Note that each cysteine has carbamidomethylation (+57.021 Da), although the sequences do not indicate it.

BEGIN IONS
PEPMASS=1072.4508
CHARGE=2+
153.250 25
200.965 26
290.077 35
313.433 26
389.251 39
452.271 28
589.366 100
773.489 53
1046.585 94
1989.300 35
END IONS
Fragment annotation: 290.077 b2 | 389.251 y3 | 589.366 y5 | 773.489 y7 | 1046.585 y10
Proposed peptides:
1. CEEEDCQM[Oxidation]SADALTVLTR: fairly high, 90%
Modified residues: oxidation on M8
Chemical formula: C83H138N24O36S3
Matched intensity: 70%
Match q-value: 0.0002
Observed mass: 2142.887 Da

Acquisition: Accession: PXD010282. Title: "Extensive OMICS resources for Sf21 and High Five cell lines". The study's record names Spodoptera frugiperda and Trichoplusia ni. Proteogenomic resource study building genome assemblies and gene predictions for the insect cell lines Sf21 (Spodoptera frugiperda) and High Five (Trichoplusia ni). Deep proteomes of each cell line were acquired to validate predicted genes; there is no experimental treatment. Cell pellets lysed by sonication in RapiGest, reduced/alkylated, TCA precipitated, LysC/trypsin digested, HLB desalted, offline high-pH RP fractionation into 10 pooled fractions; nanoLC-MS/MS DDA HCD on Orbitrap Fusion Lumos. The sample: strain: High Five; material: cells; extract: tryptic peptides, high pH reversed-phase prefractionated; method: MaxQuant Andromeda peak list, HCD FTMS. Enzyme used for proteolysis: trypsin. Note that fragments of known charge are reported as if singly charged.